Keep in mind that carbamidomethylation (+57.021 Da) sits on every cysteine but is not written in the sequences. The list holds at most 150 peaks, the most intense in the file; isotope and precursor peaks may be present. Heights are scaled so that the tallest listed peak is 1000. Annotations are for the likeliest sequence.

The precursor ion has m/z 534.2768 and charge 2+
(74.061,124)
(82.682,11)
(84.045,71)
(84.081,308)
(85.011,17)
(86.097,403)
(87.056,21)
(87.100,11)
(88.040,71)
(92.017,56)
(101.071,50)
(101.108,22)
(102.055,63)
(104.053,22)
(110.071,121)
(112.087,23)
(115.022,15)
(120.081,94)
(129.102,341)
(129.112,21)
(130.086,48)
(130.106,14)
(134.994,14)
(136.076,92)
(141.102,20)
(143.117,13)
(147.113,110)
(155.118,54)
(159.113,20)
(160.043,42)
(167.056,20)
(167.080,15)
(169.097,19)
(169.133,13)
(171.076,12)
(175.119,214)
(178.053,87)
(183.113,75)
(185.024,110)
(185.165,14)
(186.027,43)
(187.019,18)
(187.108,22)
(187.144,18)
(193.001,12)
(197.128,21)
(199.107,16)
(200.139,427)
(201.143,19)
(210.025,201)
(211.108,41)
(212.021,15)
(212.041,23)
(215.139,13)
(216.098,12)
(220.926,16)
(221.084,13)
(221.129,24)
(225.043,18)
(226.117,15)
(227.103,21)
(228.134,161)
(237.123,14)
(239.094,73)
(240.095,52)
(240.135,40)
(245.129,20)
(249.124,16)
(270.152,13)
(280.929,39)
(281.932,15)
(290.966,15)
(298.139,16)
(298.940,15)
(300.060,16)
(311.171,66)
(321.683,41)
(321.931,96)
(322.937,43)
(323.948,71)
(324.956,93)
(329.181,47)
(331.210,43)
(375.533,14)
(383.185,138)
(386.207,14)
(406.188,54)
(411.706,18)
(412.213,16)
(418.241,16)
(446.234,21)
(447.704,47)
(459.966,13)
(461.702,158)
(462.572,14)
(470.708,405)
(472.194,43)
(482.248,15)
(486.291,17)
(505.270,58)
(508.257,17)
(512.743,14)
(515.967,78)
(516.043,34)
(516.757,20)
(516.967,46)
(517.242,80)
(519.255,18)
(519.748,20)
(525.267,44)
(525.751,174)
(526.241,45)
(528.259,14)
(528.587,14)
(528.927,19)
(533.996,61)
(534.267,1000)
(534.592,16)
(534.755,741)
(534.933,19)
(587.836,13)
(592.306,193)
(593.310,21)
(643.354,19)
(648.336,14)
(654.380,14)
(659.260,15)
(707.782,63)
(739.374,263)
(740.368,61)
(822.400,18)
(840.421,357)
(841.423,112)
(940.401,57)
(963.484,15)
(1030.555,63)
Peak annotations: y1 (175.119), y3 (331.210), y4 (418.241), y5 (505.270), y6 (592.306), y7 (739.374), y8 (840.421), b2 (228.134), b3 (329.181), y8-H2O++ (411.706), b2-NH3 (211.108), b3-H2O (311.171), a1 (87.056), a2 (200.139), precursor-H2O++ (525.267), imm T (74.061), imm L/I (86.097), imm R-NH3 (112.087), imm F (120.081), imm R (129.112), imm L/I 13C (87.100), a2 13C (201.143), y6 13C (593.310), y8 13C (841.423)
Sequence: NLTFSSSGVR [very high, 99%]
Modifications: none | Calculated mass: 1066.5407 Da | Precursor mass error: -1.6 ppm | Intensity explained: 29% | Bond coverage: 7 of 9 | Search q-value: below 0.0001 | Taxon: Drosophila melanogaster | Measured neutral mass: 1066.539 Da

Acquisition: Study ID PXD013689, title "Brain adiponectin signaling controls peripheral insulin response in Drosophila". The sample was prepared from Drosophila melanogaster. The protease used was trypsin. Mass spectrometer: Q Exactive.